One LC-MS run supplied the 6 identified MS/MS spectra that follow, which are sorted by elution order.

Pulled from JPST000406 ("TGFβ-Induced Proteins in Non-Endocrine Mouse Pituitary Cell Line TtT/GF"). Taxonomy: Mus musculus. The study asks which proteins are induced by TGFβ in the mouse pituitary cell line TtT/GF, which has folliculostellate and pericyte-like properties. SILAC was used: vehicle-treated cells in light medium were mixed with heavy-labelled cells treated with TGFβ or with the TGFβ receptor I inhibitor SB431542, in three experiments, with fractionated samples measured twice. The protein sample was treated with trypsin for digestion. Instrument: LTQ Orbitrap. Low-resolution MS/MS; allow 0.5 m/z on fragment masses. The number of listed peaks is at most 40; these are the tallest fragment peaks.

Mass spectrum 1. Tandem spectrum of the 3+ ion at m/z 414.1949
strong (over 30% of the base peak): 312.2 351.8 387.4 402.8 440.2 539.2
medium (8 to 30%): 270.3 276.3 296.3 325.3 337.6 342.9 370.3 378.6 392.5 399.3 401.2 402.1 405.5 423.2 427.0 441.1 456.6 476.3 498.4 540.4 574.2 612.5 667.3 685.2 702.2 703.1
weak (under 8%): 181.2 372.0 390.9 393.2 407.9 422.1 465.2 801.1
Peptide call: C(+57.02)EHFQVQMR(+6.02), probability 0.99
Molecular formula: C45[13C]6H79N17O15S2 | Mass error: +3.6 ppm | Share of listed intensity explained: 62% | Bond coverage: 7 of 8 | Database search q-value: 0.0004 | Observed mass: 1239.563 Da
Matched peaks: 440.2 y3; 539.2 y4; 351.8 b5^2; 312.2 y2; 427.0 b3; 401.2 b6^2; 702.2 b5; 540.4 y4 isotope; 476.3 y7^2; 423.2 y3-17; 574.2 b4; 685.2 b5-17; 441.1 y3 isotope; 703.1 b5 isotope; 270.3 y4^2; 667.3 y5; 465.2 b7^2; 422.1 y3-18; 407.9 y6^2; 801.1 b6; 181.2 y1

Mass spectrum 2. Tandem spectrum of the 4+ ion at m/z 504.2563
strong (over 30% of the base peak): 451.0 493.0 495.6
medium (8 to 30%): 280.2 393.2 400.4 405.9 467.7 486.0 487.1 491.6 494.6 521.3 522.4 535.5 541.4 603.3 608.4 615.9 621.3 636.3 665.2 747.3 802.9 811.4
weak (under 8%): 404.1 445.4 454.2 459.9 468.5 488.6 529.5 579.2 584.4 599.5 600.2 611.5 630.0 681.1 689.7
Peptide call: K(+6.02)EPFFHGHDNYDQLVR(+6.02), probability 0.99
Molecular formula: C79[13C]12H128N26O26 | Mass error: +3.2 ppm | Share of listed intensity explained: 29% | Bond coverage: 6 of 15 | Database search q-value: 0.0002 | Observed mass: 2012.996 Da
Matched peaks: 393.2 y3; 521.3 y4; 608.4 b10^2; 541.4 b13^3; 636.3 y5; 747.3 b12^2; 811.4 b13^2; 280.2 y2; 522.4 y4 isotope; 584.4 y14^3; 689.7 b11^2

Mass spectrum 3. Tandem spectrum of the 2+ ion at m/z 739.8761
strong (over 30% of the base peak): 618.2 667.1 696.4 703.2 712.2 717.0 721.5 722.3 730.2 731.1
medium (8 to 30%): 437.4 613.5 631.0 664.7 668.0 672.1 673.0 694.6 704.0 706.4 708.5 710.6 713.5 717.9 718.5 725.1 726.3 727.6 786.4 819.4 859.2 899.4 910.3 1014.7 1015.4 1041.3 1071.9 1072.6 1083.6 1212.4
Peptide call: NEYGPVLHMPTSK(+6.02), probability 0.90
Molecular formula: C59[13C]6H101N17O20S | Mass error: +3.1 ppm | Share of listed intensity explained: 18% | Bond coverage: 7 of 12 | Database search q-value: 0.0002 | Observed mass: 1477.738 Da
Matched peaks: 618.2 y11^2; 731.1 precursor-18^2; 1041.3 b9; 706.4 y6; 819.4 y7; 910.3 b8; 1072.6 y10; 1015.4 y9

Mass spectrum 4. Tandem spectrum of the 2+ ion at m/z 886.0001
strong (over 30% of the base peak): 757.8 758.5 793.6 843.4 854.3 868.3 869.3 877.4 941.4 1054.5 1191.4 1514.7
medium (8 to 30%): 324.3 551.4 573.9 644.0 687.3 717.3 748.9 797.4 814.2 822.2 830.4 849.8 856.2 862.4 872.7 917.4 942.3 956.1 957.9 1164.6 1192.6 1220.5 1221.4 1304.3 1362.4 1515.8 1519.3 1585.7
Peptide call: NAAPILHLSGMDVTVVK(+6.02), probability 0.99
Molecular formula: C72[13C]6H133N21O23S | Mass error: +2.9 ppm | Share of listed intensity explained: 60% | Bond coverage: 8 of 16 | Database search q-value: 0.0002 | Observed mass: 1769.986 Da
Matched peaks: 757.8 y14^2; 1191.4 y11; 941.4 y9; 854.3 y8; 793.6 y15^2; 1514.7 y14; 1054.5 y10; 942.3 y9 isotope; 1515.8 y14 isotope; 1220.5 b12; 717.3 b7; 748.9 y14-18^2; 830.4 b8; 551.4 y5; 1221.4 b12 isotope; 797.4 y7; 1192.6 y11 isotope; 644.0 y12-18^2; 917.4 b9; 1585.7 y15

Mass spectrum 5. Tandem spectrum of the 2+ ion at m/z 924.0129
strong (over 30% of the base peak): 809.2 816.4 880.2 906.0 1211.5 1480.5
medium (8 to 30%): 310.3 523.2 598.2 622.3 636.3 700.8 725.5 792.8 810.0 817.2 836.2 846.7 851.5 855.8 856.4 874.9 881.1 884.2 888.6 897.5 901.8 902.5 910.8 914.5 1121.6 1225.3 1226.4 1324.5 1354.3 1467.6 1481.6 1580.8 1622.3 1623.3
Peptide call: TQHGVLSQQFVELINK(+6.02), probability 0.99
Molecular formula: C76[13C]6H133N23O25 | Mass error: +3.7 ppm | Share of listed intensity explained: 41% | Bond coverage: 8 of 15 | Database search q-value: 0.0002 | Observed mass: 1846.011 Da
Matched peaks: 809.2 y14^2; 1211.5 y10; 1480.5 y13; 1324.5 y11; 1225.3 b11; 1580.8 b14; 523.2 b5; 1467.6 b13; 1481.6 y13 isotope; 1354.3 b12; 622.3 y5; 1226.4 b11 isotope; 636.3 b6

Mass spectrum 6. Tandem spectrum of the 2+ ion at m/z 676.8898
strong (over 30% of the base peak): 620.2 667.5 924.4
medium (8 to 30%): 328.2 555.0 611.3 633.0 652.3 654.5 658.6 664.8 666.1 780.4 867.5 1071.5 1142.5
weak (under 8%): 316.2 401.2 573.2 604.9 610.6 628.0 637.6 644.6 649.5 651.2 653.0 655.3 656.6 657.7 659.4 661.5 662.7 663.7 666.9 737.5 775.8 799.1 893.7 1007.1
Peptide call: IPAFGSIPIEFR(+6.02), probability 0.99
Molecular formula: C59[13C]6H99N15O16 | Mass error: +4.1 ppm | Share of listed intensity explained: 38% | Bond coverage: 7 of 11 | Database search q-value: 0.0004 | Observed mass: 1351.765 Da
Matched peaks: 620.2 y11^2; 924.4 y8; 1071.5 y9; 1142.5 y10; 328.2 y2; 867.5 y7; 611.3 y11-18^2; 780.4 y6; 401.2 a4; 573.2 b6